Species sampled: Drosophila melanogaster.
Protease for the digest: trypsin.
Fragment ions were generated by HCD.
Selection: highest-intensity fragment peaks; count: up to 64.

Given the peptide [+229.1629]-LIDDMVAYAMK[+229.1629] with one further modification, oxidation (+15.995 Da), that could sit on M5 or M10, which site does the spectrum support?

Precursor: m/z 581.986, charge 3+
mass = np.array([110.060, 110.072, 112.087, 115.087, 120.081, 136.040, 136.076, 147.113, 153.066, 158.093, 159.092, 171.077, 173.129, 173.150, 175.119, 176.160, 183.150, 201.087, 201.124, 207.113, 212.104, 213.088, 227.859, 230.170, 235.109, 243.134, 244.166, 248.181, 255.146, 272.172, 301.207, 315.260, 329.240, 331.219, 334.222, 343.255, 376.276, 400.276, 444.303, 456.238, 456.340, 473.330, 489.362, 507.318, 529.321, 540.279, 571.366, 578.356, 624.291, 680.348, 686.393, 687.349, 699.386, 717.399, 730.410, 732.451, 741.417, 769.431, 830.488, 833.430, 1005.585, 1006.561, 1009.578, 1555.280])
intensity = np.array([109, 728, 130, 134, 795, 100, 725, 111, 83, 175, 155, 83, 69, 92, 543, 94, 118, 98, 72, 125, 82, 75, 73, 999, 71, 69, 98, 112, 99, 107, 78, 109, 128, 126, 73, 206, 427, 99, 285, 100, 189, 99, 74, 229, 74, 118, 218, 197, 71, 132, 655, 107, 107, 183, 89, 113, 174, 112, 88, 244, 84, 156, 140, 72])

Localization to M5 is in line with y2 at 507.318, y3 at 578.356 and b5 at 833.430; localization to M10 is not. It sits on M5: [+229.1629]-LIDDM[+15.9949]VAYAMK[+229.1629].

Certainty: 0.99
Peaks accounted for:
m/z 136.076: Imm-Y
m/z 230.170: whole tag
m/z 315.260: a1
m/z 343.255: b1
m/z 376.276: y1
m/z 456.340: b2
m/z 507.318: y2
m/z 571.366: b3
m/z 578.356: y3
m/z 686.393: b4
m/z 741.417: y4
m/z 769.431: b5-64
m/z 833.430: b5